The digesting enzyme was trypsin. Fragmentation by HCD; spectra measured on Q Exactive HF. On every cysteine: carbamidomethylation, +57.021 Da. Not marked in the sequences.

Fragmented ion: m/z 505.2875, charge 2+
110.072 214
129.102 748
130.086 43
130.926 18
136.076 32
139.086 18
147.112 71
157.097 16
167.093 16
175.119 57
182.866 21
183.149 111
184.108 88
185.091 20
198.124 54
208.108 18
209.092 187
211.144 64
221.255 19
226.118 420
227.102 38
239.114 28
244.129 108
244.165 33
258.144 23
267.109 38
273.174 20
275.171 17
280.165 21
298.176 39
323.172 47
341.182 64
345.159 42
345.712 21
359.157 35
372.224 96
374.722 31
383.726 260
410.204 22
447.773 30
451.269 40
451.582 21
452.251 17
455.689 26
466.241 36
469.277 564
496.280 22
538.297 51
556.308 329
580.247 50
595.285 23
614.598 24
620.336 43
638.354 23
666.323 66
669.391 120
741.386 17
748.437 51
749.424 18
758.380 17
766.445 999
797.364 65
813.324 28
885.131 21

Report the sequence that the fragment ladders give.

The precursor ion (m/z 505.2875, charge 2+) has a neutral mass of 1008.560 Da.

y series, C-terminal residue first, counted from water plus a proton (19.018):
y1 147.112: +128.094 = K
y2 275.171: +128.059 = Q
y3 372.224: +97.053 = P
y4 469.277: +97.053 = P
y5 556.308: +87.031 = S
y6 669.391: +113.083 = L/I
y7 766.445: +97.054 = P
Final y -> MH+: 243.12 = a gap, perhaps D + K, or R + S

For the b series, read from the N-terminus and start from a proton (1.007):
b2 244.129: +243.122 = a gap, perhaps D + K, or R + S
b3 341.182: +97.053 = P
b 638.354: +297.172 = a gap that this step does not resolve
What remains between the final b ion and the whole peptide (MH+, less water)? 353.20 = a gap that this step does not resolve

These steps get as far as <gap 243.122>PLSPPQK, leaving the gaps open. Mass does not tell L from I, so L stands for either.

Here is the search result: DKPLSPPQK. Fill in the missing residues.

The gap of 243.122 is DK, calculated 243.122.
Its calculated mass is 1008.560 Da, and the precursor gives 1008.560.

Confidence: 99%
Labelled peaks: y7 at 766.45; y1-H2O at 129.10; y4 at 469.28; b2-H2O at 226.12; y5 at 556.31; y7(2+) at 383.73; y6 at 669.39; int. PL-CO at 183.15; b2 at 244.13; y3 at 372.22; y1 at 147.11; int. PL at 211.14; b3 at 341.18; y5-H2O at 538.30; y7-H2O at 748.44; b3-H2O at 323.17; b6-H2O at 620.34; y1-NH3 at 130.09; y4-H2O at 451.27; int. PLS at 298.18; b2-NH3 at 227.10; y7-H2O(2+) at 374.72; y8(2+) at 447.77; y2-NH3 at 258.14; b6 at 638.35; precursor-H2O(2+) at 496.28; int. SPPQ at 410.20; int. PLS-H2O at 280.17; int. SP at 185.09; y7-NH3 at 749.42; y2 at 275.17; y4-NH3 at 452.25; int. SP-CO at 157.10